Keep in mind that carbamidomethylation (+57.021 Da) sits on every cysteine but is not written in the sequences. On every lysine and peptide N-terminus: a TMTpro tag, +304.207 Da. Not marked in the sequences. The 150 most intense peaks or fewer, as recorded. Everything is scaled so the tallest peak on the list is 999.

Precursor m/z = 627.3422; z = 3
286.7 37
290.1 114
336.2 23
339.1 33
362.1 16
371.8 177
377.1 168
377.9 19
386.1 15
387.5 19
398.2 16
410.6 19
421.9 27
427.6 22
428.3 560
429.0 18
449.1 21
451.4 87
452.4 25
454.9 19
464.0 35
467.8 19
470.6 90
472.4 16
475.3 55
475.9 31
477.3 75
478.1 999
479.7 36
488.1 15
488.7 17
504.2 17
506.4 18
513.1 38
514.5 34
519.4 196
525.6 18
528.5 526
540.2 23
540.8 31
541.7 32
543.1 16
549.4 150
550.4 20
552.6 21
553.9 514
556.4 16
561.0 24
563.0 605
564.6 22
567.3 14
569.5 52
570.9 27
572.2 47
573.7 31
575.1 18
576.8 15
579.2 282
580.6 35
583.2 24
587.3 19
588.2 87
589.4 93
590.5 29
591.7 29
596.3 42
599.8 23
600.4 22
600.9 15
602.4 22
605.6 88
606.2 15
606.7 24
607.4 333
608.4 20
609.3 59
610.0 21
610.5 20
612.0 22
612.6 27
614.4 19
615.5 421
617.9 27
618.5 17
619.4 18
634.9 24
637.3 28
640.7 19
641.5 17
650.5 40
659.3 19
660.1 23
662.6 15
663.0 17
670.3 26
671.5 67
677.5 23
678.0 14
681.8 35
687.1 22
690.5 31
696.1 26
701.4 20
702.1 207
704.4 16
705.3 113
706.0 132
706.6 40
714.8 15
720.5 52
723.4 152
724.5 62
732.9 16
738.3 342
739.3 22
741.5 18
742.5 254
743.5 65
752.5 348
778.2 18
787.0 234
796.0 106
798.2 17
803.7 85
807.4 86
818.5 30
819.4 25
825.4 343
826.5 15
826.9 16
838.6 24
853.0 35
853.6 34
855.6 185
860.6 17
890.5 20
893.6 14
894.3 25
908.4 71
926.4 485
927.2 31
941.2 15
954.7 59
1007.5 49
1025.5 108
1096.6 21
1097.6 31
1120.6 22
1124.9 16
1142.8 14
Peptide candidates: {"GLPVALVTSMETSDR": 0.99}
Mods: only the fixed ones
Theoretical neutral mass: 1879.0046 Da
Matched intensity: 57%
Bonds covered: 11 of 14
Species: Mus musculus
Peak assignments: 290.1 -> y2, 371.8 -> b5(2+), 377.1 -> y3, 428.3 -> b6(2+), 475.3 -> b2, 478.1 -> b7(2+) or y4, 519.4 -> b8-H2O(2+), 528.5 -> b8(2+), 563.0 -> b9-H2O(2+), 605.6 -> y11(2+), 607.4 -> y5, 608.4 -> y5 iso1, 671.5 -> b4, 702.1 -> b11(2+), 738.3 -> y6, 739.3 -> y6 iso1, 742.5 -> b5, 743.5 -> b5 iso1, 752.5 -> b12(2+), 787.0 -> b13-H2O(2+), 796.0 -> b13(2+), 825.4 -> y7, 826.5 -> y7 iso1, 855.6 -> b6, 926.4 -> y8, 927.2 -> y8 iso1, 954.7 -> b7, 1025.5 -> y9

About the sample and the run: Species sampled: Mus musculus. Recorded for this sample: material: retina; mixed conditions: nine mouse strains at 4, 12 and 18 months, both sexes, plus pooled carrier channel. Proteins were cut into peptides with trypsin. Instrument: Orbitrap Eclipse, CID. Fragment masses are of low resolution, good to about 0.5 m/z.